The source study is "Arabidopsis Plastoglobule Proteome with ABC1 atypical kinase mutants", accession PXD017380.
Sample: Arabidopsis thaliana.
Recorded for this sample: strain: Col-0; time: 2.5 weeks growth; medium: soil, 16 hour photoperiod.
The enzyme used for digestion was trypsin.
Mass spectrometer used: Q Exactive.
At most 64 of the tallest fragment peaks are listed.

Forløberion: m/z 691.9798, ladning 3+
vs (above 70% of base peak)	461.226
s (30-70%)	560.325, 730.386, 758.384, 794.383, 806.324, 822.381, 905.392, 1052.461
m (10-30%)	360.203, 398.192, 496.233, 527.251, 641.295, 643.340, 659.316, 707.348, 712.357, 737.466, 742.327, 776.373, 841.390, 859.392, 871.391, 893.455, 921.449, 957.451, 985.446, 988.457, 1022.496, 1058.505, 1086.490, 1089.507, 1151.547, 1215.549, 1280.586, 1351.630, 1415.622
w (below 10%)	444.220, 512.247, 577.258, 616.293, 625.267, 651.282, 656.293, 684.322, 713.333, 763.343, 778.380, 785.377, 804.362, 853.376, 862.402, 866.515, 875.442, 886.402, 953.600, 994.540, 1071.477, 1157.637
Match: AFNPTQAEETYS(+27.99)M(+15.99)VTANR
Confidence in the match: 0.80
Other possibilities: AFNPTQAEET(+27.99)YSM(+15.99)VTANR [0.05]
Positional isomers that this scan does not fully resolve.
Source protein: Photosystem II D2 protein (psbD, P56761)
Location: 235-252
Protein's organism: Arabidopsis thaliana
Measured neutral mass: 2072.918 Da
Identified fragments under the best match: 360.203: y3, 560.325: y5, 707.348: y6, 822.381: y7, 985.446: y8, 1086.490: y9, 1215.549: y10, 1415.622: y12, 871.391: y15 2+, 659.316: b6, 859.392: b8, 444.220: y4-NH3, 758.384: y7-CH4SO, 804.362: y7-H2O, 921.449: y8-CH4SO, 1022.496: y9-CH4SO, 1280.586: y11-CH4SO, 763.343: y13-H2O 2+, 641.295: b6-H2O, 713.333: b7-NH3, 841.390: b8-H2O, 1071.477: b10-H2O, 527.251: internal PTQAE, 656.293: internal PTQAEE